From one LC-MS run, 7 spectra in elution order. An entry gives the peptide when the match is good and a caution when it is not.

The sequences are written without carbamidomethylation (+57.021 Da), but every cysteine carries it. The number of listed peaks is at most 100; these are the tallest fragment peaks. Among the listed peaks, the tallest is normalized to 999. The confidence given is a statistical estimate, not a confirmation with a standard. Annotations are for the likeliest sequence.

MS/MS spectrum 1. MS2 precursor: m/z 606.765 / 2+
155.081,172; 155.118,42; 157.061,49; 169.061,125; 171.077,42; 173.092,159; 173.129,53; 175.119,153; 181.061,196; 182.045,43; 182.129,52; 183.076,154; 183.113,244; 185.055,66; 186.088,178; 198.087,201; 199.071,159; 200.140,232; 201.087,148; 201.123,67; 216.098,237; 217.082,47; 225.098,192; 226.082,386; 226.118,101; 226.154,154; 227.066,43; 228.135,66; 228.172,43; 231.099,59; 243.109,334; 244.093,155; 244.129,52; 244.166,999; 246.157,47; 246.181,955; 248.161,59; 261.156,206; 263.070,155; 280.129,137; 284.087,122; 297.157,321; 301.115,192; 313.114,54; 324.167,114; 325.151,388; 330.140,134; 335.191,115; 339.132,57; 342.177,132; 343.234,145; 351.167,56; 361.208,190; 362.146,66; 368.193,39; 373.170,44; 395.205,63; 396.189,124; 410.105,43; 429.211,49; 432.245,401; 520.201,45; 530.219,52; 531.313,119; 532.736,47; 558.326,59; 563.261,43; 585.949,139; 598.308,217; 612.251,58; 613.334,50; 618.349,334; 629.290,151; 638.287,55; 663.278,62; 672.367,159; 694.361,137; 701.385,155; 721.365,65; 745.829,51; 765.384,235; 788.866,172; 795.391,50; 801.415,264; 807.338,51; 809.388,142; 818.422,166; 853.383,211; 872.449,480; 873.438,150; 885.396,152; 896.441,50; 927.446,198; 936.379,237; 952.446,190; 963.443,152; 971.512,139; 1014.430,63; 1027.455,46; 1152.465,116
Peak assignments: 246.18: y2 +VK, 361.21: y3 +D, 432.25: y4 +A, 531.31: y5 +V, 618.35: y6 +S, 765.38: y7 +M(+15.99), 186.09: b2 +AN, 301.12: b3 +D, 228.17: y2-H2O, 701.39: y7-CH4SO, 963.44: y9-CH4SO, 169.06: b2-NH3, 284.09: b3-NH3
Putative peptide: ANDM(+15.99)M(+15.99)SVADVK 0.98
Mods: oxidation on M4 and oxidation on M5
Chemical formula: C47H81N13O20S2
Backbone bonds with an ion: 8 of 10

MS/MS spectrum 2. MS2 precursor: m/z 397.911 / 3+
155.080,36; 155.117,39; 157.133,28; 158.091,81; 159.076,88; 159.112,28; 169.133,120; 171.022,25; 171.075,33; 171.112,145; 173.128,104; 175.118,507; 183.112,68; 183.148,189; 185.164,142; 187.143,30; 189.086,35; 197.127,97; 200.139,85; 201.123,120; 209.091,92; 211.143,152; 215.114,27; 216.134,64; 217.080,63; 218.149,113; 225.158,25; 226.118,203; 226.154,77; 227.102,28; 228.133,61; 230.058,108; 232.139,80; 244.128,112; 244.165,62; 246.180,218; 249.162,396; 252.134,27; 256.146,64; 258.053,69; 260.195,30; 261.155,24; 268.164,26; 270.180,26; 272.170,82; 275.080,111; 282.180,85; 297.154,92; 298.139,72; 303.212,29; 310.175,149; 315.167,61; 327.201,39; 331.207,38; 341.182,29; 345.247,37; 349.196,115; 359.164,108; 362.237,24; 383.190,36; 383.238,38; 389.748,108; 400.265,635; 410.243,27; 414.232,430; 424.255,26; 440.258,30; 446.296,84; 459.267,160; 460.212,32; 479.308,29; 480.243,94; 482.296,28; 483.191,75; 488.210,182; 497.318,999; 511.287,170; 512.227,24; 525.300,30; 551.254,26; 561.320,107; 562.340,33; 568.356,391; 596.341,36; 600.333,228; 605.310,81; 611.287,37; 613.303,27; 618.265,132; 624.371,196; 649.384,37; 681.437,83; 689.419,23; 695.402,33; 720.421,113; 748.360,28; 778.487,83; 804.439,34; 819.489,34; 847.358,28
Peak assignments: no ion series assigned
Putative peptide: unassigned

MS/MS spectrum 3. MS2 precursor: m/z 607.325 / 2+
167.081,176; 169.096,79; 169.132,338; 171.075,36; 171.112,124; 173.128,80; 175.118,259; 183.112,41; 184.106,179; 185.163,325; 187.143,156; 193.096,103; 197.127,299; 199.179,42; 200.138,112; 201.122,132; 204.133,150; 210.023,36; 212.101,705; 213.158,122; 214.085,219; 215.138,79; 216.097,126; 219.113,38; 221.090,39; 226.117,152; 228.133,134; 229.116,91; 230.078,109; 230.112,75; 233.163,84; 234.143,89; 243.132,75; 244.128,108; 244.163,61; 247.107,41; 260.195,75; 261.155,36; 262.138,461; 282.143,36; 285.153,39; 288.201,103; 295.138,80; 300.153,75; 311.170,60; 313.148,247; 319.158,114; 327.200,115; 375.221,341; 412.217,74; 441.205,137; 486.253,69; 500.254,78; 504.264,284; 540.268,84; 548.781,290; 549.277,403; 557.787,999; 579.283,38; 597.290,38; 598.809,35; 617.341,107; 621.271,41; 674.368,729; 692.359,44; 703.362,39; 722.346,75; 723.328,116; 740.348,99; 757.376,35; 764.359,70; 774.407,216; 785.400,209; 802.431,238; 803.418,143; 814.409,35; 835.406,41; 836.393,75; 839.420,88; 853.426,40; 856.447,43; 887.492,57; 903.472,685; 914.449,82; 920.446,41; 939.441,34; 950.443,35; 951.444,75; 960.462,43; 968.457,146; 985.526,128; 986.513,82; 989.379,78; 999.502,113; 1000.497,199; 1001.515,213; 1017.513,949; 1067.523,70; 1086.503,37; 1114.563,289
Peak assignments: no ion series assigned
Putative peptide: unidentified

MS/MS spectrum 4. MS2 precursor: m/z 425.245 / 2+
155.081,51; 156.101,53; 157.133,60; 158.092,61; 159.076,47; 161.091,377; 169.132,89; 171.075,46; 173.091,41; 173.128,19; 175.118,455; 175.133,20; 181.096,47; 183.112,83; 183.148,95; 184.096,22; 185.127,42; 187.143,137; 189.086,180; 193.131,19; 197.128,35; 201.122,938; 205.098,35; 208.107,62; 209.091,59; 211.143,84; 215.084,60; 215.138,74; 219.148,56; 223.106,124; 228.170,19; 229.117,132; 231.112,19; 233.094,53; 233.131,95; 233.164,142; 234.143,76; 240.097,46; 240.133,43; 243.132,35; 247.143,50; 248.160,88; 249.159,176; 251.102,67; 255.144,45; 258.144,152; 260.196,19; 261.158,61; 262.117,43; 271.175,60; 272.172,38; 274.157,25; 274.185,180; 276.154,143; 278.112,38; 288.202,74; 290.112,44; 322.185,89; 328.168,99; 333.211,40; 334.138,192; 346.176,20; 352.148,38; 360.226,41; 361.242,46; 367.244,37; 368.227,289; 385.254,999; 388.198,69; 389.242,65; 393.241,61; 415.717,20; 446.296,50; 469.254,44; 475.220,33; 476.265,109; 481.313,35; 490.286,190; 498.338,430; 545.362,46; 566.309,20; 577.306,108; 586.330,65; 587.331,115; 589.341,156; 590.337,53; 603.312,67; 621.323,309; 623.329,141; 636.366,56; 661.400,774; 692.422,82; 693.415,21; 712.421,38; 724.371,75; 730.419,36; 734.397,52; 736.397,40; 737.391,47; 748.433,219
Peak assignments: 175.12: y1 +R, 288.20: y2 +L, 385.25: y3 +P, 498.34: y4 +L, 661.40: y5 +Y, 748.43: y6 +S, 189.09: b2 +TS, 352.15: b3 +Y, 158.09: y1-NH3, 271.18: y2-NH3, 367.24: y3-H2O, 368.23: y3-NH3, 481.31: y4-NH3, 730.42: y6-H2O, 171.08: b2-H2O, 334.14: b3-H2O, 161.09: a2
Putative peptide: TSYLPLR 0.95
Mods: none
Chemical formula: C39H64N10O11
Backbone bonds with an ion: 6 of 6

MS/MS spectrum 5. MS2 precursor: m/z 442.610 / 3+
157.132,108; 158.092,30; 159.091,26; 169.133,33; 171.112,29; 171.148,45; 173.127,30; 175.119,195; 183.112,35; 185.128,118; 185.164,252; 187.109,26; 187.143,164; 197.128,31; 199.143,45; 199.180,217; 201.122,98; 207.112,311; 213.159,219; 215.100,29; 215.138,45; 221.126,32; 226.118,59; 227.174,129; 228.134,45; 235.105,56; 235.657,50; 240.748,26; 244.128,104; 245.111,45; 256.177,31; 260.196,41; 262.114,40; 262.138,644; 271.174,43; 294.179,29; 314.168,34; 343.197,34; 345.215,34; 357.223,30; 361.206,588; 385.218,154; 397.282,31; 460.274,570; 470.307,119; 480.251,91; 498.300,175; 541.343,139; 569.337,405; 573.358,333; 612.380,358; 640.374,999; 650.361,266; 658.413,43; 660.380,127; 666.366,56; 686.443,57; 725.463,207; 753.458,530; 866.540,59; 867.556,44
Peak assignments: 262.14: y2 +DK, 361.21: y3 +V, 460.27: y4 +V, 573.36: y5 +L, 686.44: y6 +L, 256.18: b2 +VR, 385.22: b3 +E, 498.30: b4 +I, 569.34: b5 +A, 640.37: b6 +A, 753.46: b7 +L, 866.54: b8 +L, 244.13: y2-H2O, 245.11: y2-NH3, 343.20: y3-H2O, 357.22: a3, 470.31: a4, 541.34: a5, 612.38: a6, 725.46: a7, 157.13: int(IA-CO), 171.15: int(VV-CO), 185.13: int(IA), 185.16: int(LV-CO), 187.11: int(VD-CO), 199.14: int(VV), 199.18: int(LL-CO), 213.16: int(LV), 215.10: int(VD), 227.17: int(LL), 314.17: int(EIA), 397.28: int(ALLV)
Putative peptide: VREIAALLVVDK 0.99
Mods: none
Chemical formula: C60H108N16O17
Backbone bonds with an ion: 9 of 11

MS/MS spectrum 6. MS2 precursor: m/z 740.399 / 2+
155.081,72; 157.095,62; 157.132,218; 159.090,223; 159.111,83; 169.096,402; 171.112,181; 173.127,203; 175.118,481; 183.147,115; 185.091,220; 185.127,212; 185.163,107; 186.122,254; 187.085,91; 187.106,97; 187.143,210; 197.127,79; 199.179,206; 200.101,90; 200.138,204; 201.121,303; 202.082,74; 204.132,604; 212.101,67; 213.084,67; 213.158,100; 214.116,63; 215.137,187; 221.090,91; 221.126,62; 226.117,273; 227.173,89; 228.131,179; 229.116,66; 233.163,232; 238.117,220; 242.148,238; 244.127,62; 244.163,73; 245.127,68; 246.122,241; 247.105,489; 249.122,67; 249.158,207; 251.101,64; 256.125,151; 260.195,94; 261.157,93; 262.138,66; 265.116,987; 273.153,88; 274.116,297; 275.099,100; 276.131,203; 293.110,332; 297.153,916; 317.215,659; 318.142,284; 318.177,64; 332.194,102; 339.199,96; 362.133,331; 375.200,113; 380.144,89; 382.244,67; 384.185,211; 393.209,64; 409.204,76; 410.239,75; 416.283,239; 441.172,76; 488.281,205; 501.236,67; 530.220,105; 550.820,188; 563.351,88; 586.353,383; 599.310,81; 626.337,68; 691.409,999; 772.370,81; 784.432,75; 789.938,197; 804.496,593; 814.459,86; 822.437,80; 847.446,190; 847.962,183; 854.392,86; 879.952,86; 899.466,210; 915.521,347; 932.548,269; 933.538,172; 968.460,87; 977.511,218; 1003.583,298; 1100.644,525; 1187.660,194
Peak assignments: no ion series assigned
Putative peptide: not identified

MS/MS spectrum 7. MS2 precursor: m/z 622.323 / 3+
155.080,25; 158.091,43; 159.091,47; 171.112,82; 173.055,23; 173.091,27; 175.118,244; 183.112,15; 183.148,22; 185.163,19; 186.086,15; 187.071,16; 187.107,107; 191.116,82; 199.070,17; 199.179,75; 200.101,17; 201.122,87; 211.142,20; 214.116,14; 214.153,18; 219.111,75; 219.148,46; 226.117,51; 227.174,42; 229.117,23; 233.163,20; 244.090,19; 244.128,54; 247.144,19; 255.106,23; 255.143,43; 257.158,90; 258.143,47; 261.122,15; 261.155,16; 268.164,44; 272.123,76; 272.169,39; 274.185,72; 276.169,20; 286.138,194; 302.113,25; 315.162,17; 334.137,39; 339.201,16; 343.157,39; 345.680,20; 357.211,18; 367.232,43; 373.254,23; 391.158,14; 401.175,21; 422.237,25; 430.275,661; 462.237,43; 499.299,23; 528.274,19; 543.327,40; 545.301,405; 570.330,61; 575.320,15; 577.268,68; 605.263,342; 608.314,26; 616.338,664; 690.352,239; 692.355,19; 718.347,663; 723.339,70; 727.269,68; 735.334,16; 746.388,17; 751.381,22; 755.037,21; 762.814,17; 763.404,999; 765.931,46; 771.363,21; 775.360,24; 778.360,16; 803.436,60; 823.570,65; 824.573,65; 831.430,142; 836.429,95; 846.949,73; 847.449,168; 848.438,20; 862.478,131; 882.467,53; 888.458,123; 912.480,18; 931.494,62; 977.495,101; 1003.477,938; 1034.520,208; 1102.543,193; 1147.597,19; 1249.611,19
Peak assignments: no ion series assigned
Putative peptide: unknown

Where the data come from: Peptides were generated by digestion with trypsin. Recorded on Q Exactive.